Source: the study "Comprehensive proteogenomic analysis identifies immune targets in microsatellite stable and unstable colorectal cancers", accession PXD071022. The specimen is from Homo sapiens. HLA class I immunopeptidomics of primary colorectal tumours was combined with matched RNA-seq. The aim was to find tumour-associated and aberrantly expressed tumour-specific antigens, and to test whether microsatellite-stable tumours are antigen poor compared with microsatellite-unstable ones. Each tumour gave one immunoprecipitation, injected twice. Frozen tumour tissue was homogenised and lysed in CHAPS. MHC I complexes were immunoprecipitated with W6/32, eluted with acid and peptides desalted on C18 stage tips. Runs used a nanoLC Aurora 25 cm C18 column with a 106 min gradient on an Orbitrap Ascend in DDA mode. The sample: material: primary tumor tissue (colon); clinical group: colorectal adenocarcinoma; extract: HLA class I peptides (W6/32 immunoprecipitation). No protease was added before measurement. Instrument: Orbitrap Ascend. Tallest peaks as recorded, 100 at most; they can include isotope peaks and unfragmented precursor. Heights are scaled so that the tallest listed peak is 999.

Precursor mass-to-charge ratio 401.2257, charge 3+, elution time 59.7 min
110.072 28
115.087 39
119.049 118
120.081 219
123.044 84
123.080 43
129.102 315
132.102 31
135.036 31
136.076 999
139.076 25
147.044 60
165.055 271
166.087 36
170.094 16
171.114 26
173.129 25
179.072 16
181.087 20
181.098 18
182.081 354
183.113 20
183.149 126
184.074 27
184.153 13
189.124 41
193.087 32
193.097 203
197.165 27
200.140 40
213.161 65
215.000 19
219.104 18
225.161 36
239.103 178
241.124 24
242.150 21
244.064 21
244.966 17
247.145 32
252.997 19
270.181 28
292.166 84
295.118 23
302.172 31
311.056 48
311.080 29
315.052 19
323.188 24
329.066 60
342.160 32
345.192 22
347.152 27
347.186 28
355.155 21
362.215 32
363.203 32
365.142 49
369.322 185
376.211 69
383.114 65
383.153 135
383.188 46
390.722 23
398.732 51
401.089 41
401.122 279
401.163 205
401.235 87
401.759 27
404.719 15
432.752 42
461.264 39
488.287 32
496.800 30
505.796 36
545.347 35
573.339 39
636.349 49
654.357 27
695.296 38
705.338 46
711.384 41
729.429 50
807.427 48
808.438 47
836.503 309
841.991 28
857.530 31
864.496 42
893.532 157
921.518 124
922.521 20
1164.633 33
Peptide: YKAKYPIVGY, confident, 99%
PTMs: none | Monoisotopic mass: 1200.6543 Da | Precursor error: +0.8 ppm | Bond coverage: 7 of 9 | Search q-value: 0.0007 | Source protein: Neudesin (NENF, Q9UMX5) | Position in protein: 133-142 | Protein's organism: Homo sapiens | Measured neutral mass: 1200.655 Da | Order taken from the database: Y1-K2, K4-Y5
What each peak is: 182.081 y1 | 239.103 y2 | 292.166 b2 | 363.203 b3 | 654.357 b5 | 376.211 b6 2+ | 864.496 b7 | 432.752 b7 2+ | 345.192 b3-H2O | 636.349 b5-H2O | 836.503 a7 | 270.181 internal-IVG | 136.076 Y immonium